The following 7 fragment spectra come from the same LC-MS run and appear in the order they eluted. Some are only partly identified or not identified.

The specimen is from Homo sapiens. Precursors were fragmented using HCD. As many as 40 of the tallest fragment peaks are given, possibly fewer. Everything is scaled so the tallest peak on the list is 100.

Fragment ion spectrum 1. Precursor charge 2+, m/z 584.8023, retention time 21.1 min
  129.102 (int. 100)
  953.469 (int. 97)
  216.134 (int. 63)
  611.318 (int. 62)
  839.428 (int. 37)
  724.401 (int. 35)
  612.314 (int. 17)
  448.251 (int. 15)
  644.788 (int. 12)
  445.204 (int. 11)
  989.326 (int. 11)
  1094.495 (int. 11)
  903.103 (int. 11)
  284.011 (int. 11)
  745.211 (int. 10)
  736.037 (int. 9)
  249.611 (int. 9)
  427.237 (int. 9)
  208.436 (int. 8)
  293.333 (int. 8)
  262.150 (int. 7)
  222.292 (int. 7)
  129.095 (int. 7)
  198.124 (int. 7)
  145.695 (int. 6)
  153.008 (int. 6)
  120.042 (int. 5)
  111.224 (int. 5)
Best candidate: SKNDIYSVSR
Assignment confidence: 99%
Interpreted peaks: 198.124 = b2-H2O+, 216.134 = b2+, 262.150 = y2+, 445.204 = b4+, 448.251 = y4+, 611.318 = y5+, 724.401 = y6+, 839.428 = y7+, 953.469 = y8+

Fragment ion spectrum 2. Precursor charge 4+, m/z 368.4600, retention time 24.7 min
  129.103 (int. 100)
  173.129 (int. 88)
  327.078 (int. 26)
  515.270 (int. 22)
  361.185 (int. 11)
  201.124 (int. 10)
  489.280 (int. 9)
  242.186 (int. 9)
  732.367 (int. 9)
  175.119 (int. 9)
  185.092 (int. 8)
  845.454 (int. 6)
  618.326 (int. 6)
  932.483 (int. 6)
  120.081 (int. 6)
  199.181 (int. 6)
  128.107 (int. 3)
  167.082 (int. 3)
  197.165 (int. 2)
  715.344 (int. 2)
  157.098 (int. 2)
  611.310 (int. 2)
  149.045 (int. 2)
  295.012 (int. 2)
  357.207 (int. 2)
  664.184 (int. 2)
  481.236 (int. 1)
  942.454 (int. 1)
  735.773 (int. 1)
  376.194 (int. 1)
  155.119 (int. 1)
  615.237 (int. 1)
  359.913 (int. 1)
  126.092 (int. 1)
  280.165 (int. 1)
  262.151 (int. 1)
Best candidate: SLIKPSINEKGER
Assignment confidence: 90%
Interpreted peaks: 157.098 = internal-PS-CO, 167.082 = internal-PS-H2O, 173.129 = a2+, 175.119 = y1+, 185.092 = internal-PS, 201.124 = b2+, 242.186 = internal-IK, 361.185 = y3+, 489.280 = y4+, 515.270 = y9++, 618.326 = y5+, 715.344 = y6-NH3+, 732.367 = y6+, 845.454 = y7+, 932.483 = y8+

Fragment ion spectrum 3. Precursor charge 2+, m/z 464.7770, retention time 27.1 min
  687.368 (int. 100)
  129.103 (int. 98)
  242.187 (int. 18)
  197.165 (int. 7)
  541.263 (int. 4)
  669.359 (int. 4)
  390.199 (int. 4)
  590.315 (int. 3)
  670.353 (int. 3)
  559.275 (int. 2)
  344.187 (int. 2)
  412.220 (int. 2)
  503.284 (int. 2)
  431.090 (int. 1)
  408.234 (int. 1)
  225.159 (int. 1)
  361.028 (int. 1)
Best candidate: IKPSINEK
Assignment confidence: 99%
Interpreted peaks: 129.103 = y1-H2O+, 225.159 = b2-NH3+, 242.187 = b2+, 344.187 = y6++, 390.199 = y3+, 408.234 = y7++, 412.220 = internal-PSIN, 503.284 = y4+, 541.263 = internal-PSINE, 590.315 = y5+, 669.359 = y6-H2O+, 687.368 = y6+

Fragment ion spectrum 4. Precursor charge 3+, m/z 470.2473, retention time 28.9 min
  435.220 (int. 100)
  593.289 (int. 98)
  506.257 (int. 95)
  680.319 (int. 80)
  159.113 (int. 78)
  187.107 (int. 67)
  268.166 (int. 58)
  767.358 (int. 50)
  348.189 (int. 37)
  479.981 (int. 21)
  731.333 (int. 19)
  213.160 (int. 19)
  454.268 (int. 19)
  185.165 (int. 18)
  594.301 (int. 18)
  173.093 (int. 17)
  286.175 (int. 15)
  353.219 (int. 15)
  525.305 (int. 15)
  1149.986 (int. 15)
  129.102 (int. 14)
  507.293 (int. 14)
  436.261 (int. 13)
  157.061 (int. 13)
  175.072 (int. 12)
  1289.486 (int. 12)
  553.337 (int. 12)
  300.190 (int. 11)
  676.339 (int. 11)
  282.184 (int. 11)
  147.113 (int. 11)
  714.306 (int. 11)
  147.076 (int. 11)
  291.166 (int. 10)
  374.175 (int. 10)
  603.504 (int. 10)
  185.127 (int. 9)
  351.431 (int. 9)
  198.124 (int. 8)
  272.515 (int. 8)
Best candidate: VSVLATASSSASGGSK
Assignment confidence: 99%
Interpreted peaks: 129.102 = y1-H2O+, 147.076 = internal-SS-CO, 147.113 = y1+, 157.061 = internal-SS-H2O, 159.113 = a2+, 173.093 = internal-AT, 175.072 = internal-SS, 185.127 = internal-LA, 185.165 = internal-VL-CO, 187.107 = b2+, 213.160 = internal-VL, 268.166 = b3-H2O+, 282.184 = internal-SVL-H2O, 286.175 = b3+, 291.166 = y3+, 300.190 = internal-SVL, 348.189 = y4+, 435.220 = y5+, 506.257 = y6+, 553.337 = b6-H2O+, 593.289 = y7+, 680.319 = y8+, 767.358 = y9+

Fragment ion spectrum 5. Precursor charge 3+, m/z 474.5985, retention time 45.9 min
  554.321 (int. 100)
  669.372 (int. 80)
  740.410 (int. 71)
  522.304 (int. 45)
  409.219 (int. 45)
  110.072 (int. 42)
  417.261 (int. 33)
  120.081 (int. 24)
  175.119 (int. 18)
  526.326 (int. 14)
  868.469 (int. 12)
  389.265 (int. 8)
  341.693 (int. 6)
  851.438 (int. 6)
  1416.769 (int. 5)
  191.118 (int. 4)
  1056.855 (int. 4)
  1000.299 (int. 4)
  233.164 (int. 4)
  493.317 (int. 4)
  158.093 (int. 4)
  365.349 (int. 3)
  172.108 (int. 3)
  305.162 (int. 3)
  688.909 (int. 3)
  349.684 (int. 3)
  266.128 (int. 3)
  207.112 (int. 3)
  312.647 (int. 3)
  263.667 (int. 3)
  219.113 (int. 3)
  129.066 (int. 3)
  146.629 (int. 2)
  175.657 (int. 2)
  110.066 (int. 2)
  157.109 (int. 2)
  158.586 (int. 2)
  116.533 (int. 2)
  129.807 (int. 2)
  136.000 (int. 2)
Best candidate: RLFHQAFISFR
Assignment confidence: 99%
Interpreted peaks: 110.072 = Imm-H, 120.081 = Imm-F, 157.109 = y1-H2O+, 158.093 = y1-NH3+, 175.119 = y1+, 191.118 = internal-AF-CO, 219.113 = internal-AF, 266.128 = internal-HQ, 305.162 = y2-NH3+, 341.693 = b5++, 389.265 = a3+, 409.219 = y3+, 417.261 = b3+, 522.304 = y4+, 526.326 = a4+, 554.321 = b4+, 669.372 = y5+, 740.410 = y6+, 851.438 = y7-NH3+, 868.469 = y7+

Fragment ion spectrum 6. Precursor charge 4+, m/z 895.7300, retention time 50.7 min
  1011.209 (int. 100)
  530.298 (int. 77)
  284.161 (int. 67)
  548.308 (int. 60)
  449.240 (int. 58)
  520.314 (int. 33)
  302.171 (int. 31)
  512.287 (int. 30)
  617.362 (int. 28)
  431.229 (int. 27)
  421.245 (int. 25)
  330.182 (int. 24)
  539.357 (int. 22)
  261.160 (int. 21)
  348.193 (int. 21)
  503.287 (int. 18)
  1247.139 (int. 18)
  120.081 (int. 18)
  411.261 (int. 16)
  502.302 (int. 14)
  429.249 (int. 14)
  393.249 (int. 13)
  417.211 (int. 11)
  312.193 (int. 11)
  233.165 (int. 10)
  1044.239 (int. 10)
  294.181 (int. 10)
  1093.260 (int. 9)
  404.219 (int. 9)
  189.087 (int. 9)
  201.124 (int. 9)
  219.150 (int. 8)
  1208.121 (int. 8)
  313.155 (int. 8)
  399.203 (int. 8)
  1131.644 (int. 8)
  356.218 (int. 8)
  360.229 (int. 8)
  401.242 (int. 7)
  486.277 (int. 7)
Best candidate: TSLFVPLTVKPQGPSADGDVGAELTRPLDKNEVK with an M+1 precursor
Assignment confidence: 55%
Interpreted peaks: 120.081 = Imm-F, 189.087 = b2+, 201.124 = internal-SL, 233.165 = internal-LF-CO, 261.160 = internal-LF, 284.161 = b3-H2O+, 294.181 = internal-PLT-H2O, 302.171 = b3+, 312.193 = internal-PLT, 330.182 = internal-SLF-H2O, 348.193 = internal-SLF, 360.229 = internal-LFV, 411.261 = internal-VPLT, 421.245 = a4+, 431.229 = b4-H2O+, 449.240 = b4+, 520.314 = a5+, 530.298 = b5-H2O+, 539.357 = internal-PLTVK, 548.308 = b5+, 617.362 = y5+, 1011.209 = y29+++, 1044.239 = y30+++, 1093.260 = y31+++, 1247.139 = y24++

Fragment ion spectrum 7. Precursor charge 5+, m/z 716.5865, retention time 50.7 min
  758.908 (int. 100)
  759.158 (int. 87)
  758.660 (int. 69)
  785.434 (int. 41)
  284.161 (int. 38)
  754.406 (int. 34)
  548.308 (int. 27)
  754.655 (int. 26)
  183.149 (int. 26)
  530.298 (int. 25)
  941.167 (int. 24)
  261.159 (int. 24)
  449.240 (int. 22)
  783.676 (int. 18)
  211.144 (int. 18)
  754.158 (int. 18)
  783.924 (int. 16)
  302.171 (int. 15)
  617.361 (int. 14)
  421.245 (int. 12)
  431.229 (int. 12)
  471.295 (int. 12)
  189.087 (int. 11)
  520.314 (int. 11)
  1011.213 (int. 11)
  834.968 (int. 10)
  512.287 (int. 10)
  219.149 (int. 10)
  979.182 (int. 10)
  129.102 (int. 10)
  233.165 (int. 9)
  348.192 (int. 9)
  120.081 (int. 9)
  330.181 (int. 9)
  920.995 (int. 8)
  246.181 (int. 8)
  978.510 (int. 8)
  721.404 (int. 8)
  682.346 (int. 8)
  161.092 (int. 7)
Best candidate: TSLFVPLTVKPQGPSADGDVGAELTRPLDKNEVK
Assignment confidence: 90%
Interpreted peaks: 120.081 = Imm-F, 129.102 = y1-H2O+, 161.092 = a2+, 189.087 = b2+, 246.181 = y2+, 284.161 = b3-H2O+, 302.171 = b3+, 330.181 = internal-SLF-H2O, 348.192 = internal-SLF, 421.245 = a4+, 431.229 = b4-H2O+, 449.240 = b4+, 520.314 = a5+, 530.298 = b5-H2O+, 548.308 = b5+, 617.361 = y5+, 721.404 = y12++, 785.434 = y14++, 834.968 = y15++, 920.995 = y17++, 941.167 = y27+++, 978.510 = y18++, 1011.213 = y29+++